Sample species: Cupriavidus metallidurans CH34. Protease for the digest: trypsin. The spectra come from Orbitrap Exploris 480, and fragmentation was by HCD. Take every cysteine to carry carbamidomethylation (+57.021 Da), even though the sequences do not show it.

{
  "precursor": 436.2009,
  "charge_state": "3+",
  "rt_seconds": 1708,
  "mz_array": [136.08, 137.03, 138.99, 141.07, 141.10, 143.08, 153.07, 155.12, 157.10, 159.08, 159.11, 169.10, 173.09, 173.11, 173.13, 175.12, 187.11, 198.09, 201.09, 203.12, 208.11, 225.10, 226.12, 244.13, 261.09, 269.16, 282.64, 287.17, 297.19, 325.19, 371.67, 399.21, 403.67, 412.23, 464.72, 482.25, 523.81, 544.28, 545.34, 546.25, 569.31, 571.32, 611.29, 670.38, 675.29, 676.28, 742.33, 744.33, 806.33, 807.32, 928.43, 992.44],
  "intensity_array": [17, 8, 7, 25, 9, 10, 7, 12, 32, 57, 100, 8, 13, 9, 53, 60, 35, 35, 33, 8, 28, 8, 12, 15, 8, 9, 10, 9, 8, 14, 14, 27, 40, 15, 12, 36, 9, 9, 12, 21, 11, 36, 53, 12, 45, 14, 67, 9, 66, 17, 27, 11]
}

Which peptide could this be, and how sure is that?
* GTGVSVMEM[Oxidation]SHR | 99%

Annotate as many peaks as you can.
b2-H2O = 141.07, b2 = 159.08, y1 = 175.12, b3-H2O = 198.09, int GVS-H2O = 226.12, int GVS = 244.13, y6-CH4SO^2 = 371.67, y3 = 399.21, y6^2 = 403.67, y4-CH4SO = 482.25, y4 = 546.25, y5-CH4SO = 611.29, y5 = 675.29, y6-CH4SO = 742.33, y6 = 806.33, y8-CH4SO = 928.43, y8 = 992.44

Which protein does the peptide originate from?
Phosphoserine aminotransferase (serC, Q1LQH5), residues 47 to 58.

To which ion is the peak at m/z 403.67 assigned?
What appears at m/z 403.67 is y6^2, namely the last 6 residues (MEMSHR), charge 2+.

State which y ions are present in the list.
y1, y3, y4, y5, y6 and y8.